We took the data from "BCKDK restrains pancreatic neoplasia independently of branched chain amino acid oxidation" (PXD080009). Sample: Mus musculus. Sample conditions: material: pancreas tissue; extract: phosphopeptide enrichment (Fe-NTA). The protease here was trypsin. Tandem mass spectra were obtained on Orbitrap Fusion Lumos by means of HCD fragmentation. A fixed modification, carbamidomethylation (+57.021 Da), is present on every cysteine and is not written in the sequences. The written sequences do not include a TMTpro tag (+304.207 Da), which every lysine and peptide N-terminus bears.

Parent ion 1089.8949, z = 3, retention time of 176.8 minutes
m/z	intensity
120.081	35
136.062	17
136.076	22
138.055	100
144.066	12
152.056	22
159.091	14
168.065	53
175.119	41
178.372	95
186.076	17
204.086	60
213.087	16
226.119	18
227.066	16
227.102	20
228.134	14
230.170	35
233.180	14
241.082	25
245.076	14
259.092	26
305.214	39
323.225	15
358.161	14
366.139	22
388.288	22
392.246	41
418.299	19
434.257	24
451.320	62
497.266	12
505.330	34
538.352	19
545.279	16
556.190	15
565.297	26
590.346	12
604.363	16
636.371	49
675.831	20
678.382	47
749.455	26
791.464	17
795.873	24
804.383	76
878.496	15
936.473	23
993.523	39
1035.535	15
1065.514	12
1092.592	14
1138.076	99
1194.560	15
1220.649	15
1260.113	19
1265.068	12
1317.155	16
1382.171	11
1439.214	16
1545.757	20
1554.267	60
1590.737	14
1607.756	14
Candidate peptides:
1. SIMIEDVQVLLDQEREEMLFNQQR (very strong)
Share of listed intensity explained: 40%
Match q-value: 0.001
From protein: Carboxypeptidase A2 (Cpa2, Q504N0)
Taxon: Mus musculus
Termini: one end was not made by the enzyme
Order taken from the database: V9-D12, Q13-E14, M18-F20, N21-Q23
Annotated peaks: 120.081 imm. F; 175.119 y1; 305.214 intact tag; 358.161 int. IED; 392.246 b1; 505.330 b2; 545.279 y4; 636.371 b3; 675.831 y10(2+); 749.455 b4; 795.873 y12-17(2+); 804.383 y12(2+); 878.496 b5; 936.473 y7; 993.523 b6; 1065.514 y8; 1092.592 b7; 1138.076 y18(2+); 1194.560 y9; 1220.649 b8; 1260.113 y20(2+); 1382.171 y22(2+); 1590.737 y12-17; 1607.756 y12